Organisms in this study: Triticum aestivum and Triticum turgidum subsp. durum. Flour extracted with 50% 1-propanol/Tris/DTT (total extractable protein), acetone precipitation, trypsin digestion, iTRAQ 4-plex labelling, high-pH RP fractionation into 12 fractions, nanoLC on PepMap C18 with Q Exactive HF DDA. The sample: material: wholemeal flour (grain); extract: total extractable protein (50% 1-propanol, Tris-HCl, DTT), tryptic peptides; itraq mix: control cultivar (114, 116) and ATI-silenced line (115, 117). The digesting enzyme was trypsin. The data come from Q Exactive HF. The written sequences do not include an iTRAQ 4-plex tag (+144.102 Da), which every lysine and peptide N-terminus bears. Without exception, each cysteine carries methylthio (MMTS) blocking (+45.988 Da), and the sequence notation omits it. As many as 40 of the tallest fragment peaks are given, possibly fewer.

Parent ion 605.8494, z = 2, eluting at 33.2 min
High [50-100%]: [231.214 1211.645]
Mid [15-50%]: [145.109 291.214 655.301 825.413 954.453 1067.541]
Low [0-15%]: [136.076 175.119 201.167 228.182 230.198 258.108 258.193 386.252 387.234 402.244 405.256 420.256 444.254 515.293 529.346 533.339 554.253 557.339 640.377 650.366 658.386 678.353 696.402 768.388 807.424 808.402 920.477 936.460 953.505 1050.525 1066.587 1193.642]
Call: LQEYLEK (confident)
Modified residues: only the fixed ones
Formula: C50[13C]6H91N11[15N]2O16
Calculated monoisotopic mass: 1209.6849 Da
Precursor error: -0.5 ppm
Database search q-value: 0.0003
Identified fragments: 136.076 = imm(Y) | 145.109 = tag ion | 230.198 = a1 | 258.193 = b1 | 291.214 = y1 | 386.252 = b2 | 402.244 = y2-H2O | 420.256 = y2 | 515.293 = b3 | 533.339 = y3 | 678.353 = b4 | 696.402 = y4 | 920.477 = b6 | 953.505 = y6
Likely interfering peptide: LEGITCNK (2+), giving 387.234 = b2 | 405.256 = y2 | 444.254 = b3 | 554.253 = y3 | 557.339 = b4 | 655.301 = y4 | 658.386 = b5 | 768.388 = y5 | 954.453 = y7